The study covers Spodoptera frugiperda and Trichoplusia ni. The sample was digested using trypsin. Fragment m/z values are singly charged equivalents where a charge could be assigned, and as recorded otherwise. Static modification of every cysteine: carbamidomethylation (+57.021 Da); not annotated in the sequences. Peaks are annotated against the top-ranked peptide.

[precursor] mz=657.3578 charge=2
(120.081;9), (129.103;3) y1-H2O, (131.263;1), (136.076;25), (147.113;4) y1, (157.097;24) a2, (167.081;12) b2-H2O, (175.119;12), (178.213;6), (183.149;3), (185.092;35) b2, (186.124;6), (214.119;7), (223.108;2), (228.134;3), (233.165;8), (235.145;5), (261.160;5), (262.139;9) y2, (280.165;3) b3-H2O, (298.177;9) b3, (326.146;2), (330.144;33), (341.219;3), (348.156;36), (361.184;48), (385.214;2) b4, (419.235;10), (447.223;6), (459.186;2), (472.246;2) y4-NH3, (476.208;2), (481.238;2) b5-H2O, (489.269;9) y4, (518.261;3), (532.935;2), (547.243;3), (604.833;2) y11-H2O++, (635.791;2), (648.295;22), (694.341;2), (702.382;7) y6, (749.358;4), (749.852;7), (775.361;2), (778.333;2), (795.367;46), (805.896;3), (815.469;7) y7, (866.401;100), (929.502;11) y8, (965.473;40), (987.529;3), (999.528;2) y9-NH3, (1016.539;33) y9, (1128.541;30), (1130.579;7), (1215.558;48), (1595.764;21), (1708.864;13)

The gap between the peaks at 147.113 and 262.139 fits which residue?
They sit 115.026 apart, and that matches aspartate (D) (residue mass 115.027).

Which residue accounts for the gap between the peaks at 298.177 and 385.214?
A gap of 87.037 fits serine (S), residue mass 87.032.

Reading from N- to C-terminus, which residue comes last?
Lysine, symbol K.

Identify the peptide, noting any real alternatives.
- SPLSNINVNIDK [confident, 99%]

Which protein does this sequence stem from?
Uncharacterized protein LOC113505866 isoform X1 (LOC113505866, A0A7E5WWH8, Trichoplusia ni), residues 822 to 833.

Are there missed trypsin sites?
No missed sites.

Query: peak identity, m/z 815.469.
The ion at m/z 815.469 is y7, corresponding to the last 7 residues (INVNIDK), charge 1+.